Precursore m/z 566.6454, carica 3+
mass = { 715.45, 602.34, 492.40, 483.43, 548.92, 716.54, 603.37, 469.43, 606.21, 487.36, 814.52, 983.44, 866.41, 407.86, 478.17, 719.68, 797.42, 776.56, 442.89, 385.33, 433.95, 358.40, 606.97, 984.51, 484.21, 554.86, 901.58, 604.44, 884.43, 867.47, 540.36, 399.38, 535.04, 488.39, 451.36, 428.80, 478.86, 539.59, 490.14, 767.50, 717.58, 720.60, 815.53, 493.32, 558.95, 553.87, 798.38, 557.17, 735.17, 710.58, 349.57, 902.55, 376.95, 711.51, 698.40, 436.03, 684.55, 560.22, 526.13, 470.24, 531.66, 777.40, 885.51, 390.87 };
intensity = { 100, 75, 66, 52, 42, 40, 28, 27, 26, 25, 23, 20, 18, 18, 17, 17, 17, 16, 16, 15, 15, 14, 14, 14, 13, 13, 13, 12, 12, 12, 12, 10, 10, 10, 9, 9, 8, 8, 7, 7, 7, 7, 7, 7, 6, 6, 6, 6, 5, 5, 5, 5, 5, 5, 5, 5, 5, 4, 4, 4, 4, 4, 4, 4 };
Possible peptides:
1) LFGHENVSVLDGGLIK: 0.99
PTMs: none
Monoisotopic mass: 1696.9148 Da
Explained intensity: 73%
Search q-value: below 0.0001
Precursor neutral mass: 1696.914 Da
Peak labels:
358.40 → y7++
399.38 → b7++ or y8-NH3++
407.86 → y8++
433.95 → b8-H2O++
442.89 → b8++
451.36 → y9++
483.43 → b9-H2O++
487.36 → y5
488.39 → y5 isotope
492.40 → b9++
548.92 → b10++
602.34 → y6
603.37 → y6 isotope
606.21 → b11++
715.45 → y7
716.54 → y7 isotope
719.68 → y14++ or b14++
776.56 → b15++
797.42 → b7
798.38 → b7 isotope
814.52 → y8
815.53 → y8 isotope
866.41 → b8-H2O
867.47 → b8-H2O isotope
884.43 → b8
885.51 → b8 isotope
901.58 → y9
902.55 → y9 isotope
983.44 → b9
984.51 → b9 isotope

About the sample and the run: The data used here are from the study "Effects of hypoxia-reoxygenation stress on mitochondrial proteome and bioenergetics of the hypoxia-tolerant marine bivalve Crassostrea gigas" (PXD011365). The sample analysed here came from Magallana gigas. Sample conditions: material: gill mitochondria; extract: phosphoprotein-enriched mitochondrial proteins. Digestion protease: trypsin. The fragment scans are low resolution (about ±0.5 m/z).